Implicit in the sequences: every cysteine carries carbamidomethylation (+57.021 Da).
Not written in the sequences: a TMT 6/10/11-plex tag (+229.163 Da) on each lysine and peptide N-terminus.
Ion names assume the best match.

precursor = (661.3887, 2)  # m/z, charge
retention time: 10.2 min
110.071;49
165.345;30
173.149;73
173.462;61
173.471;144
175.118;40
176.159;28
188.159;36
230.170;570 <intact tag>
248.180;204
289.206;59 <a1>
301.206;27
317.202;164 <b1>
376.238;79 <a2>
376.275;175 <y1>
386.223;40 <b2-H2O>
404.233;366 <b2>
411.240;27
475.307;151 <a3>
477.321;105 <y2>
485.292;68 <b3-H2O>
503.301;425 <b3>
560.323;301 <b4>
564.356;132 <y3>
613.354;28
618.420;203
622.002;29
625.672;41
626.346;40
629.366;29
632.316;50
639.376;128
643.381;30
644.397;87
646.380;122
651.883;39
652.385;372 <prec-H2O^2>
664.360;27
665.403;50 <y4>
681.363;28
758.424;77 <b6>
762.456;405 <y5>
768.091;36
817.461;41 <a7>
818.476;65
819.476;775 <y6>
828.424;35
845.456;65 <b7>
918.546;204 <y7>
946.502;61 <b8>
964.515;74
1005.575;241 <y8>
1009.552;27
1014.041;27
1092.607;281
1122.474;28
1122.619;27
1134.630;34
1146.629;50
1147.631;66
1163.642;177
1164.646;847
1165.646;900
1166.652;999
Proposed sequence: SSVGPTSTK 0.99
Mods: only the fixed ones
Molecular formula: C51[13C]8H102N12[15N]2O19
Monoisotopic mass: 1320.7655 Da
Mass error: -2.0 ppm
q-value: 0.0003

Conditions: Source species: Thermochaetoides thermophila. Sample conditions: strain: CGMCC 3.17990; material: mycelium; medium: CCM medium; time: 3 days growth; temperature: 30, 50 and 55 °C mixed in one TMT set; fraction: 11. Proteolysis was carried out with trypsin. Spectra from Q Exactive Plus, fragmentation method HCD.